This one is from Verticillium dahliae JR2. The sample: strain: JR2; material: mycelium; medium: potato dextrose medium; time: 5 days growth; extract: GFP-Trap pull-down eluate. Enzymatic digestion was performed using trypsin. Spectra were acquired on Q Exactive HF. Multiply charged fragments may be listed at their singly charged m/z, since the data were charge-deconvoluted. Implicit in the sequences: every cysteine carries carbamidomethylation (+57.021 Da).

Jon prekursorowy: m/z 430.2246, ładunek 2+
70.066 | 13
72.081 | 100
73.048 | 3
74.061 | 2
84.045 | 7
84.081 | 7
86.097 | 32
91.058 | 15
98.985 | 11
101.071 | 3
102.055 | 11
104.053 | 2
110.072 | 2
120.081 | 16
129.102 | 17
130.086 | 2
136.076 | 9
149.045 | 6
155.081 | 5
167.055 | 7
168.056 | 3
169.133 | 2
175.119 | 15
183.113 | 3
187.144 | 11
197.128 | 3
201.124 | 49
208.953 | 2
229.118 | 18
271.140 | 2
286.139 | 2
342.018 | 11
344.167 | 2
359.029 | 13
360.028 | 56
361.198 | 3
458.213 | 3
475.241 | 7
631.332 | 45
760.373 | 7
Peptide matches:
1. VEGVNWR (0.99)
Mods: none
Elemental formula: C38H58N12O11
Precursor mass error: -0.2 ppm
Cleavages seen: 6 of 6
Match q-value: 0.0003
Taxon: Verticillium dahliae
Order not shown by the fragments: none
Fragment assignments: 72.081 [immonium V] | 84.045 [immonium E-H2O] | 102.055 [immonium E] | 175.119 [y1] | 201.124 [a2] | 229.118 [b2] | 271.140 [GVN internal] | 286.139 [b3] | 344.167 [y2-NH3] | 361.198 [y2] | 458.213 [y3-NH3] | 475.241 [y3] | 631.332 [y5] | 760.373 [y6]